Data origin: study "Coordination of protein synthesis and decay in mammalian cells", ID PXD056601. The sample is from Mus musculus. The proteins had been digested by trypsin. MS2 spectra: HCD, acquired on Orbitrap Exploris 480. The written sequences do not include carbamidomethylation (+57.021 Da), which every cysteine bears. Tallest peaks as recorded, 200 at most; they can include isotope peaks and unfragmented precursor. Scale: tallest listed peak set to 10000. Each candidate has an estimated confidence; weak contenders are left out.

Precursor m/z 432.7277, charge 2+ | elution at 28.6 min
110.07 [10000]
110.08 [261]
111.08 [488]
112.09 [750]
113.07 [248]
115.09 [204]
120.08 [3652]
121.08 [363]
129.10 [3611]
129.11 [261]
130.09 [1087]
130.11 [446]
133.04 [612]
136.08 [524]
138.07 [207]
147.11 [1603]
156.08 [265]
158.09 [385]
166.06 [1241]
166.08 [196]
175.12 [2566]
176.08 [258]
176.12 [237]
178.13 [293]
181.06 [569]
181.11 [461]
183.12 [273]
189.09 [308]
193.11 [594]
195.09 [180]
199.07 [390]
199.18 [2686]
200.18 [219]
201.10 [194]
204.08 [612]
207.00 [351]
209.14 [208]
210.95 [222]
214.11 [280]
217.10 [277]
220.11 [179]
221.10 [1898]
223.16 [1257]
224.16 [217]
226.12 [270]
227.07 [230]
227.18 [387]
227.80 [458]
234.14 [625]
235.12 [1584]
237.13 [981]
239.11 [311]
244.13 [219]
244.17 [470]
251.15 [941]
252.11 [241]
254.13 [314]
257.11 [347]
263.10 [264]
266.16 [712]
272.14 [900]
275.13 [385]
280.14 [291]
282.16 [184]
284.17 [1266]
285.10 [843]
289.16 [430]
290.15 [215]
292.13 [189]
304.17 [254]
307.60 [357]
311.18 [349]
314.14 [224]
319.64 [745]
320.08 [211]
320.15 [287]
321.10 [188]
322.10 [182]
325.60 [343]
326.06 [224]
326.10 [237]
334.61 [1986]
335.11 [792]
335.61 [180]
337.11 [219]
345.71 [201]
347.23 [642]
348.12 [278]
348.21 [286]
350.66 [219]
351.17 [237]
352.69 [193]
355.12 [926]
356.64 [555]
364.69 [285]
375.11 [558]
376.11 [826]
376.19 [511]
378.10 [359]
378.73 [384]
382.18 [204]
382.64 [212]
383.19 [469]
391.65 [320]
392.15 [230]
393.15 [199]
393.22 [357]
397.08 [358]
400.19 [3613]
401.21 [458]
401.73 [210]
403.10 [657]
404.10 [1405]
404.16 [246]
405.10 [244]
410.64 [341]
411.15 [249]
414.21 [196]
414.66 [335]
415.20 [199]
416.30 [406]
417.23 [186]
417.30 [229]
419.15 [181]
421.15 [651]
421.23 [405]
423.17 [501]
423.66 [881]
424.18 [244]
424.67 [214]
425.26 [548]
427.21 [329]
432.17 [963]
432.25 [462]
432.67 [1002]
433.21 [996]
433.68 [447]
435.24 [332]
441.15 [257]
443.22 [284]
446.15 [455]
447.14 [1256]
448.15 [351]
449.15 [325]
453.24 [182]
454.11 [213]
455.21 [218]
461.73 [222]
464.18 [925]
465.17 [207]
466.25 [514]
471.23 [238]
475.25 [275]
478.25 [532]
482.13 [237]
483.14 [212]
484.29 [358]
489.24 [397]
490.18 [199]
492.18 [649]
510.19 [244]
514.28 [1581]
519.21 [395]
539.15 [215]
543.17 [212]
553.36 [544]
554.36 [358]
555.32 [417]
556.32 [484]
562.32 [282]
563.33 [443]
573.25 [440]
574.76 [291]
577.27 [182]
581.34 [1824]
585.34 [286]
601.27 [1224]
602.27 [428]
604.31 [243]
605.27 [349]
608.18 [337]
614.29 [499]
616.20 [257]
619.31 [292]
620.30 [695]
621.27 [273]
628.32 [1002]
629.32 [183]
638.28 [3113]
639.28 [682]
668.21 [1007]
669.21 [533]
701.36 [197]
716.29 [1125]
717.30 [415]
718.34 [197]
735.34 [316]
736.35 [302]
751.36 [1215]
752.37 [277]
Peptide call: LLCGHHK 99%
PTMs: only the fixed ones; Molecular formula: C37H61N13O9S; Precursor mass error: -3.2 ppm; Intensity explained: 27%; Bonds covered: 6 of 6; Protein: Nuclear transcription factor, X-box binding-like 1 (Nfxl1, E9Q8I7); Protein's organism: Mus musculus; Order not fixed by the main ion series: none
Ion assignments: 110.07 Imm-H, 111.08 Imm-H isotope, 129.10 y1-H2O, 130.09 y1-NH3, 130.11 y1-H2O isotope, 133.04 Imm-C(cam), 147.11 y1, 199.18 a2, 200.18 a2 isotope, 227.18 b2, 266.16 y2-H2O, 284.17 y2, 319.64 y5++, 355.12 CGH internal, 376.19 y6++, 421.23 y3, 478.25 y4, 492.18 CGHH internal, 638.28 y5, 639.28 y5 isotope, 718.34 b6, 751.36 y6, 752.37 y6 isotope
Likely co-fragmented peptide: M(+15.99)HPHLSK, 2+, precursor 433.22. Ions: 234.14 y2, 285.10 b2, 347.23 y3, 484.29 y4, 519.21 b4, 581.34 y5